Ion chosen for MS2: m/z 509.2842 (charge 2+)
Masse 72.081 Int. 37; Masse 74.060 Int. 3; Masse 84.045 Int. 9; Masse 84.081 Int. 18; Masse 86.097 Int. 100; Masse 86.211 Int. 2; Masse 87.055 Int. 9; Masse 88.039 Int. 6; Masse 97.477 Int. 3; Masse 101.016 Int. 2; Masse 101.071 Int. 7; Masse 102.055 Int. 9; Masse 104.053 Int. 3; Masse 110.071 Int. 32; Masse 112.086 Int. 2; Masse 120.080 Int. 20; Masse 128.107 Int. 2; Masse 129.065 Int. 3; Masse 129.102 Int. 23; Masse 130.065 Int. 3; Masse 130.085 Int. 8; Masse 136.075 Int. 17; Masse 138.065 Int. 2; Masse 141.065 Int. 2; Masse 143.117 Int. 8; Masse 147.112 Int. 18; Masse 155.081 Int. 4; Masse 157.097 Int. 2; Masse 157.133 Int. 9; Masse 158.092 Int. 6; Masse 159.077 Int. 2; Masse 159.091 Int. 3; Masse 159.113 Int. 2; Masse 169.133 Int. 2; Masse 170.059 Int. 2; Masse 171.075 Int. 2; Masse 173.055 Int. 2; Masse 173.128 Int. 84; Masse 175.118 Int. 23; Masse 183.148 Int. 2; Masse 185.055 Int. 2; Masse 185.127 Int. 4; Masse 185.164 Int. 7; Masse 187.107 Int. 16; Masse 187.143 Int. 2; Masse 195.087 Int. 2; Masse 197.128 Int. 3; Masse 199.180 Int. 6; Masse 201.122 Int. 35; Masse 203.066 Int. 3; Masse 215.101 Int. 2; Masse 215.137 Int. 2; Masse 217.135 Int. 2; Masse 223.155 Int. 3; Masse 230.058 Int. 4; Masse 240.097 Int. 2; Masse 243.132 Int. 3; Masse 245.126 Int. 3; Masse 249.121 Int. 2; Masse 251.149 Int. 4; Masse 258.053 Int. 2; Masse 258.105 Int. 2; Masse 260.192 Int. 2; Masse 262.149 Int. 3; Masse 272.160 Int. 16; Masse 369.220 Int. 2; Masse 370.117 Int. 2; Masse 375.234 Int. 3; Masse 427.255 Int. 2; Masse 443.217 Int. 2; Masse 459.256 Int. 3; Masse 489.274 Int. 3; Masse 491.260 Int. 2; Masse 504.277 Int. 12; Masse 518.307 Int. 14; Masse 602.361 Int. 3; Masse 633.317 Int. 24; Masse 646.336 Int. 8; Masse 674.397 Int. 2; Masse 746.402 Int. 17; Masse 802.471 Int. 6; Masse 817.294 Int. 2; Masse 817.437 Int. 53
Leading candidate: SIALEEISR 99%
Modified residues: none
Calculated monoisotopic mass: 1016.5502 Da
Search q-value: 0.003
Termini: one end was not made by the enzyme
Marked peaks:
84.05	immonium E-H2O
86.10	immonium L/I
102.06	immonium E
112.09	immonium R-NH3
157.13	IA-CO internal
158.09	y1-NH3
173.13	a2
175.12	y1
185.13	IA internal
201.12	b2
215.14	LE-CO internal
243.13	LE internal
245.13	y2-NH3
262.15	y2
272.16	b3
375.23	y3
427.26	IALE internal
504.28	y4
633.32	y5
746.40	y6
817.44	y7

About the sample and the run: Species: Mus musculus. For digestion, trypsin was used. Instrument: Q Exactive (fragmentation by HCD).